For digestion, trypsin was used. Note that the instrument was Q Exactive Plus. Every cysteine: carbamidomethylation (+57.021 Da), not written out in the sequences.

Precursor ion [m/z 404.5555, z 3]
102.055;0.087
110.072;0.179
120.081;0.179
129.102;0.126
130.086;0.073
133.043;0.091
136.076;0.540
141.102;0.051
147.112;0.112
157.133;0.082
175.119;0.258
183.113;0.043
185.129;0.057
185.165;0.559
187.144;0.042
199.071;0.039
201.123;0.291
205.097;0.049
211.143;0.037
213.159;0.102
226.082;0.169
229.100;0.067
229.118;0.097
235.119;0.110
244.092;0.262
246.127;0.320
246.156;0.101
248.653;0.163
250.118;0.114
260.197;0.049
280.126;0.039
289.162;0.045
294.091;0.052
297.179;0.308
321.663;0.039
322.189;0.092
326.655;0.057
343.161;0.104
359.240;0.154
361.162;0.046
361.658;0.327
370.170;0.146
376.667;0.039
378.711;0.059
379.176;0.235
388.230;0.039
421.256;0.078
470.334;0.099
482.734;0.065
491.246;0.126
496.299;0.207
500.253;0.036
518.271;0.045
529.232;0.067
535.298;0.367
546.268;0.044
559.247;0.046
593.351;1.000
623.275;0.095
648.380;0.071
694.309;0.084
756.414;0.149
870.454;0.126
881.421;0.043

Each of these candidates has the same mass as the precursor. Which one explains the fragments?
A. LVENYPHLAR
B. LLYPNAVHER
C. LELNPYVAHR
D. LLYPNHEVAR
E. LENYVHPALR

A, namely LVENYPHLAR. Matches among the b and y ions: 12 for A, 1 for B, 1 for C, 2 for D and 4 for E.

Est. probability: 99%
Fragment annotation:
175.119	y1
246.156	y2
359.240	y3
496.299	y4
248.653	y4++
593.351	y5
297.179	y5++
756.414	y6
378.711	y6++
870.454	y7
500.253	y8++
213.159	b2
491.246	y8-H2O++
185.165	a2
157.133	internal-LA-CO
185.129	internal-LA
201.123	internal-VE-CO
226.082	internal-EN-H2O
229.118	internal-VE
235.119	internal-PH
244.092	internal-EN
322.189	internal-HLA
343.161	internal-VEN
102.055	immonium E
110.072	immonium H
136.076	immonium Y